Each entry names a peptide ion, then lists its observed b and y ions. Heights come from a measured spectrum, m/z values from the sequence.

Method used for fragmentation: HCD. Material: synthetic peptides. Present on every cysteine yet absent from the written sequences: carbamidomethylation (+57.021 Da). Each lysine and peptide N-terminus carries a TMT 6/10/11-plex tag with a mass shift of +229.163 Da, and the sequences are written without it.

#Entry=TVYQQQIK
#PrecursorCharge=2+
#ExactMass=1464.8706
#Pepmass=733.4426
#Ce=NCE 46
m/z | relative abundance | annotation
--- | --- | ---
331.218 | 999 | b1
376.276 | 629 | y1
430.286 | 729 | b2
489.360 | 210 | y2
593.350 | 400 | b3
617.418 | 120 | y3
721.408 | 260 | b4
745.477 | 40 | y4
849.467 | 210 | b5
873.536 | 40 | y5
977.525 | 40 | b6
//

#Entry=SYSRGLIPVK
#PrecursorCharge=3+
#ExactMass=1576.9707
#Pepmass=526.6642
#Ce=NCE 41
m/z | relative abundance | annotation
--- | --- | ---
286.702 | 140 | y3^2+
317.202 | 80 | b1
362.203 | 150 | b4^2+
376.276 | 709 | y1
390.714 | 80 | b5^2+
447.256 | 160 | b6^2+
475.344 | 270 | y2
480.266 | 100 | b2
503.798 | 100 | b7^2+
552.324 | 60 | b8^2+
567.298 | 100 | b3
572.397 | 999 | y3
601.858 | 20 | b9^2+
631.395 | 30 | y9^2+
685.481 | 50 | y4
855.586 | 50 | y6
893.504 | 70 | b6
1006.588 | 70 | b7
//

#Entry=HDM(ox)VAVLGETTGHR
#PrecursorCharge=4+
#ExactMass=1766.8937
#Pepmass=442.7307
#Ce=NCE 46
m/z | relative abundance | annotation
--- | --- | ---
156.593 | 40 | y2^2+
175.119 | 450 | y1
184.118 | 130 | b1^2+
235.627 | 10 | y4^2+
241.632 | 440 | b2^2+
286.151 | 10 | y5^2+
312.178 | 70 | y2
315.149 | 999 | b3^2+
364.684 | 320 | b4^2+
367.229 | 220 | b1
369.199 | 230 | y3
400.202 | 110 | b5^2+
470.247 | 170 | y4
482.256 | 529 | b2
571.295 | 110 | y5
629.291 | 240 | b3
700.358 | 40 | b11^2+
728.360 | 80 | b4
757.359 | 70 | y7
799.397 | 110 | b5
870.443 | 30 | y8
898.465 | 20 | b6
//

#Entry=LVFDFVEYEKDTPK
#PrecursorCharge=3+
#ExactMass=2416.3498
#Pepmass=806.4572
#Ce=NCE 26
m/z | relative abundance | annotation
--- | --- | ---
343.254 | 280 | b1
376.276 | 90 | y1
442.323 | 240 | b2
473.328 | 320 | y2
523.834 | 320 | y5^2+
574.376 | 599 | y3
588.355 | 60 | y6^2+
589.391 | 80 | b3
669.887 | 340 | y7^2+
689.403 | 110 | y4
704.418 | 380 | b4
734.408 | 100 | y8^2+
783.943 | 80 | y9^2+
851.486 | 70 | b5
857.477 | 619 | y10^2+
864.984 | 150 | b10^2+
914.990 | 120 | y11^2+
922.498 | 999 | b11^2+
950.555 | 50 | b6
973.022 | 240 | b12^2+
988.524 | 320 | y12^2+
1038.059 | 320 | y13^2+
1046.661 | 20 | y5
1079.597 | 140 | b7
1242.661 | 20 | b8
1371.703 | 70 | b9
//

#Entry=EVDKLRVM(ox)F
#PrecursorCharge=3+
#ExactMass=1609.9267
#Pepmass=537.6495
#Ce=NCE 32
m/z | relative abundance | annotation
--- | --- | ---
166.086 | 333 | y1
359.213 | 166 | b1
465.787 | 666 | b4^2+
519.820 | 833 | y6^2+
522.329 | 500 | b5^2+
573.308 | 999 | b3
626.868 | 166 | y8^2+
//

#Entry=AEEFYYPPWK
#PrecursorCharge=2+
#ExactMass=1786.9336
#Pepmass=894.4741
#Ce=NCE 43
m/z | relative abundance | annotation
--- | --- | ---
301.207 | 370 | b1
376.276 | 899 | y1
430.250 | 460 | b2
559.292 | 989 | b3
562.355 | 220 | y2
659.408 | 699 | y3
706.361 | 989 | b4
756.461 | 999 | y4
869.424 | 629 | b5
1032.488 | 180 | b6
//

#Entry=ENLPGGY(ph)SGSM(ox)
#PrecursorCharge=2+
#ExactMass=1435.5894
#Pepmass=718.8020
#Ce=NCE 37
m/z | relative abundance | annotation
--- | --- | ---
166.053 | 809 | y1
253.085 | 420 | y2
310.107 | 140 | y3
359.213 | 130 | b1
397.139 | 80 | y4
473.256 | 639 | b2
586.340 | 999 | b3
683.393 | 50 | b4
740.414 | 170 | b5
797.435 | 270 | b6
851.264 | 80 | y8
1040.465 | 120 | b7
1127.497 | 50 | b8
1184.519 | 80 | b9
//

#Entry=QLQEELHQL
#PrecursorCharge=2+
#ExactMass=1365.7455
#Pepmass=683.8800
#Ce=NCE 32
m/z | relative abundance | annotation
--- | --- | ---
132.102 | 10 | y1
260.160 | 130 | y2
358.229 | 80 | b1
397.219 | 270 | y3
471.313 | 100 | b2
510.303 | 50 | y4
554.303 | 529 | b7^2+
599.371 | 110 | b3
618.333 | 599 | b8^2+
639.346 | 10 | y5
728.414 | 180 | b4
857.457 | 749 | b5
970.541 | 999 | b6
1107.600 | 160 | b7
//

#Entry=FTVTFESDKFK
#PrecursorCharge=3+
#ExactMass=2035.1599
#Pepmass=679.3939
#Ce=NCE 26
m/z | relative abundance | annotation
--- | --- | ---
376.276 | 100 | y1
377.239 | 120 | b1
440.805 | 999 | y3^2+
478.286 | 50 | b2
498.318 | 40 | y4^2+
523.344 | 70 | y2
541.834 | 290 | y5^2+
577.355 | 80 | b3
606.355 | 40 | y6^2+
730.414 | 150 | y8^2+
757.419 | 80 | b9^2+
779.948 | 90 | y9^2+
825.471 | 20 | b5
830.472 | 270 | y10^2+
830.953 | 230 | b10^2+
954.513 | 130 | b6
1082.661 | 20 | y5
1156.572 | 320 | b8
//

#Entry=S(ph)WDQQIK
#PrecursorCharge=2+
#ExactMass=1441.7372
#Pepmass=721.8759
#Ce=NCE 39
m/z | relative abundance | annotation
--- | --- | ---
376.276 | 999 | y1
397.169 | 200 | b1
489.360 | 440 | y2
617.418 | 230 | y3
698.275 | 80 | b3
745.477 | 330 | y4
860.504 | 140 | y5
1046.583 | 80 | y6
//

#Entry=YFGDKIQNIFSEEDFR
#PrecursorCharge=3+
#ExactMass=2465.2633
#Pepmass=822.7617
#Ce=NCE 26
m/z | relative abundance | annotation
--- | --- | ---
175.119 | 50 | y1
322.187 | 999 | y2
393.234 | 50 | b1
437.214 | 30 | y3
535.308 | 20 | b5^2+
540.302 | 20 | b2
566.257 | 30 | y4
591.850 | 60 | b6^2+
655.879 | 70 | b7^2+
712.350 | 140 | b4
712.901 | 70 | b8^2+
769.443 | 120 | b9^2+
782.332 | 30 | y6
842.977 | 80 | b10^2+
877.967 | 200 | y12^2+
886.493 | 30 | b11^2+
929.400 | 50 | y7
951.014 | 60 | b12^2+
963.992 | 20 | y14^2+
1015.535 | 40 | b13^2+
1037.526 | 50 | y15^2+
1042.484 | 10 | y8
1073.049 | 879 | b14^2+
1146.583 | 30 | b15^2+
1284.585 | 20 | y10
//

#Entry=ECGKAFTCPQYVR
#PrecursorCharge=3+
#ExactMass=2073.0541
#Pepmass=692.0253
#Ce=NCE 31
m/z | relative abundance | annotation
--- | --- | ---
175.119 | 999 | y1
706.857 | 999 | b8^2+
819.413 | 999 | b10^2+
923.440 | 500 | y7
//